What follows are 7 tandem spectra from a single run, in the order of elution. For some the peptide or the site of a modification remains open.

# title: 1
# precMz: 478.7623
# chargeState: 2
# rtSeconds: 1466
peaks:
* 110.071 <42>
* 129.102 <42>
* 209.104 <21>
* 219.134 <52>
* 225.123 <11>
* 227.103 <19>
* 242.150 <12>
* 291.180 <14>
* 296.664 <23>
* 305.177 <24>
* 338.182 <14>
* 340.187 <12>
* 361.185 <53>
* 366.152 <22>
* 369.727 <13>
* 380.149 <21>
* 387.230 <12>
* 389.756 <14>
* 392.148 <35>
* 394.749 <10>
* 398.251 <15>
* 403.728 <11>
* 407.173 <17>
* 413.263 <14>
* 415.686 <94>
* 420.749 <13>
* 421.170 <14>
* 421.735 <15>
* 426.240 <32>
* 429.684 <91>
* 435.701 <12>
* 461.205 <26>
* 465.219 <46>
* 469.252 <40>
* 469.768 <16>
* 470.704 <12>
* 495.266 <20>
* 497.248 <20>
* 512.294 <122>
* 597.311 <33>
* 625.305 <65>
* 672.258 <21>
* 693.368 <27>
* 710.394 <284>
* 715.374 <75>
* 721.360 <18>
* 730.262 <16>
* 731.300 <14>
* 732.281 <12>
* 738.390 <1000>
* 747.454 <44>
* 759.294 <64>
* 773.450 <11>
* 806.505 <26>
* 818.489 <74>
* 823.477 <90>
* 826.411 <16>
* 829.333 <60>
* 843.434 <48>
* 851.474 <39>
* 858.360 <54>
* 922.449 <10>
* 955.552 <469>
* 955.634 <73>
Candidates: {"IQRNPEIS": "very likely, 95%"}
Intensity explained: 53%
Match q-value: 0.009
Matched peaks:
- y2, 219.134
- b2-17, 225.123
- int. PE, 227.103
- b2, 242.150
- b5-17^2, 296.664
- b5^2, 305.177
- int. PEI, 340.187
- b6-17^2, 361.185
- b3, 398.251
- b7^2, 426.240
- b4-17, 495.266
- int. RNPE, 497.248
- b4, 512.294
- a6, 710.394
- y6, 715.374
- b6-17, 721.360
- b6, 738.390
- a7, 823.477
- y7-17, 826.411
- y7, 843.434
- b7, 851.474

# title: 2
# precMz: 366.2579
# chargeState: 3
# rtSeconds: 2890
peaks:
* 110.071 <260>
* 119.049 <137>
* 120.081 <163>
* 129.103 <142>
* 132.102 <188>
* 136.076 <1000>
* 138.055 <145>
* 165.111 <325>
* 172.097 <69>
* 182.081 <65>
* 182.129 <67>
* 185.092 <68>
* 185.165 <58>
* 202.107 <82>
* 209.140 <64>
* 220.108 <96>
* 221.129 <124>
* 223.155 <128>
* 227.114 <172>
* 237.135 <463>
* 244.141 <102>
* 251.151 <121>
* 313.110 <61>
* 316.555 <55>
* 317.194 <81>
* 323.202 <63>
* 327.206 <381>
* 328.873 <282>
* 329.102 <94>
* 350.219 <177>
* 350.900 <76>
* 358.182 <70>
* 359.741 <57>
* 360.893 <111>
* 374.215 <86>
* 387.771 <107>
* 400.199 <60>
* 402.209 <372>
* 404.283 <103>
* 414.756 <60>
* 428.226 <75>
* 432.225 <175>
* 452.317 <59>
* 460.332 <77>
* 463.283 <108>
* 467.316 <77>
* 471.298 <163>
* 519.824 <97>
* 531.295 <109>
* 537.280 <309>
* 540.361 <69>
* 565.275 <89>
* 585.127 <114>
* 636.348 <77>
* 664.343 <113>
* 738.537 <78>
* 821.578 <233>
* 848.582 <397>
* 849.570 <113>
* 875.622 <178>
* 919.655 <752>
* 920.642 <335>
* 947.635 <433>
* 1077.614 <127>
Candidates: unassigned
Seems to contain ions of: SRTGYVHIY [z=3] - y1 182.081, b2 244.141, b4 402.209, y3 432.225, y4 531.295, b5 565.275, b6 664.343

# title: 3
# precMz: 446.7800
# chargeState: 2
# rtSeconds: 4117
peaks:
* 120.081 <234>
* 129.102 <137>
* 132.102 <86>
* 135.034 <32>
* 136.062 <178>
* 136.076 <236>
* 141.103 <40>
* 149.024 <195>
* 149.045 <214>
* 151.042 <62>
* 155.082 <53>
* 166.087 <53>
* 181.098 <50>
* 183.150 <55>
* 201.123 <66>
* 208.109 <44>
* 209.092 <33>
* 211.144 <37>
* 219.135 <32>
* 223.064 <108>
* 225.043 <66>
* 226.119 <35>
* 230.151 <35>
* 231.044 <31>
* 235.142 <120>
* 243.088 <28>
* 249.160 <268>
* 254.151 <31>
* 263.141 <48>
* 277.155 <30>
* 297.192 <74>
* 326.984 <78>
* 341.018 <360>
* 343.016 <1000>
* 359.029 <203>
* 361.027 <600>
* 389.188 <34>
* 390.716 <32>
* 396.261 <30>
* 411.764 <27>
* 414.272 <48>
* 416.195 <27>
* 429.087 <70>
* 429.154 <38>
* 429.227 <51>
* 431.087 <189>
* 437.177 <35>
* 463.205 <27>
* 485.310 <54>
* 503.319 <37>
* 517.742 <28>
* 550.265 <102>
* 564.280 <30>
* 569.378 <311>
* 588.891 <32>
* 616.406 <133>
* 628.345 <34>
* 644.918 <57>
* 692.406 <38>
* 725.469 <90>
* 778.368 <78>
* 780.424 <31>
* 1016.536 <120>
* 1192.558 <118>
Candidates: none found

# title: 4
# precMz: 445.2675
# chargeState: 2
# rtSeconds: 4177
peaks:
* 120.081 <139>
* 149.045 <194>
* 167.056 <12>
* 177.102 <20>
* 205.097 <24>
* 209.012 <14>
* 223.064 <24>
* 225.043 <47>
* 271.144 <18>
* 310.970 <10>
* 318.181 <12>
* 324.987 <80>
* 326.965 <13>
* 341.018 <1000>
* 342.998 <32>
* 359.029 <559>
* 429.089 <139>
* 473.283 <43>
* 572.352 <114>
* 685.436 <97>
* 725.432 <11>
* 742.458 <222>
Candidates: {"FGLVRQGL": "very likely, 95%"}
Intensity explained: 24%
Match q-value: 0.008
Matched peaks:
- immonium F, 120.081
- a2, 177.102
- b2, 205.097
- b3, 318.181
- y4, 473.283
- y5, 572.352
- y6, 685.436
- y7-17, 725.432
- y7, 742.458

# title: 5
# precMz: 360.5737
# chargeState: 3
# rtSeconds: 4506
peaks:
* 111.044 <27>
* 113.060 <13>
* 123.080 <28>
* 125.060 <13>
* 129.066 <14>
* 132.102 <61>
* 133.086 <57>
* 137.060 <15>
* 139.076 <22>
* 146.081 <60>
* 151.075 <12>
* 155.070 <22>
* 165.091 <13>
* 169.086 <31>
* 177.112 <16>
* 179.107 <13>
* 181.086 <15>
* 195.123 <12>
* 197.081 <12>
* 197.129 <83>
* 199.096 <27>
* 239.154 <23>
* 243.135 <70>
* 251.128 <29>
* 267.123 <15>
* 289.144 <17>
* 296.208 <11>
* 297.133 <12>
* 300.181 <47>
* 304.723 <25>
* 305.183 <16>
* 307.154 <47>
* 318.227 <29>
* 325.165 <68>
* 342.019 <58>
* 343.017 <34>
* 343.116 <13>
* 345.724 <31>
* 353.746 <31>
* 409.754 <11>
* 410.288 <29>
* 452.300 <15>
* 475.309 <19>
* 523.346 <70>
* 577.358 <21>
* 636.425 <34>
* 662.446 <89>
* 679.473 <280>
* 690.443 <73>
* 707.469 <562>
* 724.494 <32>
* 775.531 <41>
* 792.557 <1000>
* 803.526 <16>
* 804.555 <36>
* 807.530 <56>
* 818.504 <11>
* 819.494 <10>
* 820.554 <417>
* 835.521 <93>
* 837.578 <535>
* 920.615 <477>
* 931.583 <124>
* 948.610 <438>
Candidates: {"LPRRLAIQL": "very likely, 90%"}
Intensity explained: 65%
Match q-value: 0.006
Matched peaks:
- y1, 132.102
- y2-17, 243.135
- b6-17^2, 345.724
- b4, 523.346
- b5, 636.425
- a6, 679.473
- b6-17, 690.443
- b6, 707.469
- a7, 792.557
- b7-17, 803.526
- b7, 820.554
- a8, 920.615
- b8-17, 931.583
- b8, 948.610

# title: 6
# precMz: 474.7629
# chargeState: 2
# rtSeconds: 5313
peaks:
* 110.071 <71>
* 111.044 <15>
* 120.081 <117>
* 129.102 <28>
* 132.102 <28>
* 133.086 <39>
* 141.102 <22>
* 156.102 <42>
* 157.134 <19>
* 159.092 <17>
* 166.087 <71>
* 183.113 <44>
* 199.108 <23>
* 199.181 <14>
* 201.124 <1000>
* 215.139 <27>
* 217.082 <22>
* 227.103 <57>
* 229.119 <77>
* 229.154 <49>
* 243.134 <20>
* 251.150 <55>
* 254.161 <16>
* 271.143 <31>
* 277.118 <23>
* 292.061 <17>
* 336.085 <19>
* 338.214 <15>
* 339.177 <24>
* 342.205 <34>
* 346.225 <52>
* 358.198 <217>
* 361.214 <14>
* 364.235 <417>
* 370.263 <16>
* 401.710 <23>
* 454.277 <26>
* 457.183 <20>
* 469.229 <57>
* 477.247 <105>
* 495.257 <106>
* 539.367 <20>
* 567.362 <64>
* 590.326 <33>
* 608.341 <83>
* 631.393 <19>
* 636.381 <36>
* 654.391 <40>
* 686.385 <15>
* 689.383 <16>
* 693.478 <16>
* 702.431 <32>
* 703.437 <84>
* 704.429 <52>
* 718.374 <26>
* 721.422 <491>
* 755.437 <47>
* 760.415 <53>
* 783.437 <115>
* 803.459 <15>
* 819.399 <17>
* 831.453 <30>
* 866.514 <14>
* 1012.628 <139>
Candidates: {"RPSLLSEF": "very likely, 90%"}
Intensity explained: 13%
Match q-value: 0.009
Matched peaks:
- immonium F, 120.081
- y1, 166.087
- b2, 254.161
- y2-18, 277.118
- b4, 454.277
- a5, 539.367
- b5, 567.362
- y5-18, 590.326
- b6-18, 636.381
- b6, 654.391
- a7, 755.437
- b7, 783.437

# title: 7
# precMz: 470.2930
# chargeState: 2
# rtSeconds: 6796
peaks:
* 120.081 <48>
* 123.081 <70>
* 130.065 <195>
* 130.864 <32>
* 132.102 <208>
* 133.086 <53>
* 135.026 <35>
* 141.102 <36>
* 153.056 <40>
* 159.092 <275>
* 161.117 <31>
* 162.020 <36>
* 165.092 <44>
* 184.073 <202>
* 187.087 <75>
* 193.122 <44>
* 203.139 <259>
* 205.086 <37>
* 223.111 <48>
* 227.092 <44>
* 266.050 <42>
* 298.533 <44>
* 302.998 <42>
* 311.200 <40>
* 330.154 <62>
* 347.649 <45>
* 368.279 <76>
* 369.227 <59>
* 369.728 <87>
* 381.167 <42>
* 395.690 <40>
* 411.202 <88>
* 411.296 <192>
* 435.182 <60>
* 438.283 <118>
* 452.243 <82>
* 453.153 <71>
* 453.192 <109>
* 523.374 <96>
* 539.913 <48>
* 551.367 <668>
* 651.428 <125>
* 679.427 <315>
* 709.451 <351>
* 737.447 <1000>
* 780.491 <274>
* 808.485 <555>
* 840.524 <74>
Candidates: {"RPALLWAL": "likely, 75%"}
Matched peaks:
- y1, 132.102
- immonium W, 159.092
- y2, 203.139
- b6^2, 369.227
- b4, 438.283
- a5, 523.374
- b5, 551.367
- a6, 709.451
- b6, 737.447
- a7, 780.491
- b7, 808.485

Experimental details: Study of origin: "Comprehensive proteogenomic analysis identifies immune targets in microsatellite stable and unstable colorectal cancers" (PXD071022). The specimen is from Homo sapiens. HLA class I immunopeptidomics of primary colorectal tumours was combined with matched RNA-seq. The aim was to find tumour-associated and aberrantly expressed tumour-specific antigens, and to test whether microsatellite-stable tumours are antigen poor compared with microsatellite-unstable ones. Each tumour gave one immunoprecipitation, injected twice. Sample details: material: primary tumor tissue (colon); clinical group: colorectal adenocarcinoma; extract: HLA class I peptides (W6/32 immunoprecipitation). The peptides went into the measurement without being digested by a protease. Instrument for these spectra: Orbitrap Ascend.